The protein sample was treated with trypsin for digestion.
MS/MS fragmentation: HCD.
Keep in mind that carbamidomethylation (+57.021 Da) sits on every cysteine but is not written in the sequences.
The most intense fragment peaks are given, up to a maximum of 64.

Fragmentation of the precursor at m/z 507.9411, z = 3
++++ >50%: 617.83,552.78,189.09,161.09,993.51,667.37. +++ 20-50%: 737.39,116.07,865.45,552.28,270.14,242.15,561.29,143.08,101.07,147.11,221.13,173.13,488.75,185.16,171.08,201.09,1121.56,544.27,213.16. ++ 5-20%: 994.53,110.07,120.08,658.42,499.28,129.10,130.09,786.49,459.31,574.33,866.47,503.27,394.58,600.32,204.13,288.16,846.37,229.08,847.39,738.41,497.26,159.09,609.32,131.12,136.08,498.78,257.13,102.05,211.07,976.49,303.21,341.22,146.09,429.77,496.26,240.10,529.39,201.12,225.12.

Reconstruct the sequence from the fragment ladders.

From precursor m/z 507.9411 and charge 3+, the neutral mass comes to 1520.801 Da.

The y-ion series, read from the C-terminus, with a start of 19.018 (water plus a proton):
y1 147.11: +128.09 = K
y2 204.13: +57.02 = G
y4 459.31: +255.18 = tentatively R + V, order unknown
y5 574.33: +115.02 = possibly D
y6 737.39: +163.06 = Y
y7 865.45: +128.06 = Q
y8 993.51: +128.06 = Q
y9 1121.56: +128.05 = Q
Delta (MH+ - last y): 400.25 = residues not identified by this step

b series (read from the N-terminus; start 1.007, a proton):
b2 189.09: +188.08 = tentatively S + T, order unknown
b3 288.16: +99.07 = V

Between the cleavages of b 288.16 and y 1121.56, by the precursor mass: 113.10 = L/I

That gives <gap 188.08>VLQQQY<gap 115.02><gap 255.18>GK; these steps do not settle the rest. Any L could be I.

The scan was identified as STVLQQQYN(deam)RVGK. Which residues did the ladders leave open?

ST weighs 188.080, for the gap of 188.08.
N(deam) weighs 115.027, for the gap of 115.02.
RV weighs 255.170, for the gap of 255.18.
Its calculated mass is 1520.795 Da, and the precursor gives 1520.801.

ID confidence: 0.99
Fragment ions: y1 (147.11), y2 (204.13), y4 (459.31), y5 (574.33), y6 (737.39), y7 (865.45), y8 (993.51), y8^2+ (497.26), y9 (1121.56), y9^2+ (561.29), y10^2+ (617.83), y11^2+ (667.37), b2 (189.09), b3 (288.16), y1-H2O (129.10), y1-NH3 (130.09), y8-NH3 (976.49), y8-NH3^2+ (488.75), y9-NH3^2+ (552.78), y10-NH3^2+ (609.32), b2-H2O (171.08), b3-H2O (270.14), a2 (161.09), TV-CO internal (173.13), VL-CO internal (185.16), TV internal (201.12), VL internal (213.16), LQ internal (242.15), QQ internal (257.13), VLQ internal (341.22), Q immonium (101.07), Y immonium (136.08)